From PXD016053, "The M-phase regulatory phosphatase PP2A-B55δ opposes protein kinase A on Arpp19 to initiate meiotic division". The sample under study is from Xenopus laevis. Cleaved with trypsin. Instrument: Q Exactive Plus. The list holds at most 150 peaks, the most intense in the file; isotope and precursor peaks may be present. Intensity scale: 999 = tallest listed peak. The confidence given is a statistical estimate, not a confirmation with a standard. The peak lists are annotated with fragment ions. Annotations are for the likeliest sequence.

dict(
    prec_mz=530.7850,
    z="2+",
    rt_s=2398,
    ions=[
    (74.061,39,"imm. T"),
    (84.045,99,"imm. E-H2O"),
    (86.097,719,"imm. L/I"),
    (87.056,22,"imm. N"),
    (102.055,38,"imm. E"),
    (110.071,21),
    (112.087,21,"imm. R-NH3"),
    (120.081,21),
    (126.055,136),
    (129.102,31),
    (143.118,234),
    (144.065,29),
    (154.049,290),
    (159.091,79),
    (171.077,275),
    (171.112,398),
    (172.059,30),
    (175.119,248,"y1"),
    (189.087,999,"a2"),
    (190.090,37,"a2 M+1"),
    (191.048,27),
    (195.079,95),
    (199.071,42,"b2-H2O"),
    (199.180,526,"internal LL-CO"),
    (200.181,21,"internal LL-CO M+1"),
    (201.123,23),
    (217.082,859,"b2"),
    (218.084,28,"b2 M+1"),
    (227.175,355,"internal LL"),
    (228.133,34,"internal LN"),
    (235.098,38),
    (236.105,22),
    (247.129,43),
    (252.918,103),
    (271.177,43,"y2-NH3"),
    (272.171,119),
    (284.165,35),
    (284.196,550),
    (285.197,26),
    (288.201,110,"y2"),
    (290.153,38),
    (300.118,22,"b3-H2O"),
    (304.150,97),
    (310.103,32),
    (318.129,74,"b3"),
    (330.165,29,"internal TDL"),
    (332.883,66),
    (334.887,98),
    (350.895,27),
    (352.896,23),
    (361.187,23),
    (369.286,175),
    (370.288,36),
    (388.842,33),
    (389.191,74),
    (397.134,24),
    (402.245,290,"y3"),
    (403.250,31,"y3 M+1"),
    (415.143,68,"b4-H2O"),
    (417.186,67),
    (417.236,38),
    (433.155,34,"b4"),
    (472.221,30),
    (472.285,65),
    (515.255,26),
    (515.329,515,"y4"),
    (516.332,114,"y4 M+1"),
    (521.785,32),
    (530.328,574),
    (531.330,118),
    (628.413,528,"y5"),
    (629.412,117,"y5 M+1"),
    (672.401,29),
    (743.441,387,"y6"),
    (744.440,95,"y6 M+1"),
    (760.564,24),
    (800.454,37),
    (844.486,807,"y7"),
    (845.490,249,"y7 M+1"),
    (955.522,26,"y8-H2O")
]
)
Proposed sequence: SETDLLNIR (high, 99%)
Formula: C44H77N13O17
Intensity explained: 63%
Backbone bonds with an ion: 7 of 8
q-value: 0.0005
Measured neutral mass: 1059.555 Da
Residues the ladder does not order: S1-E2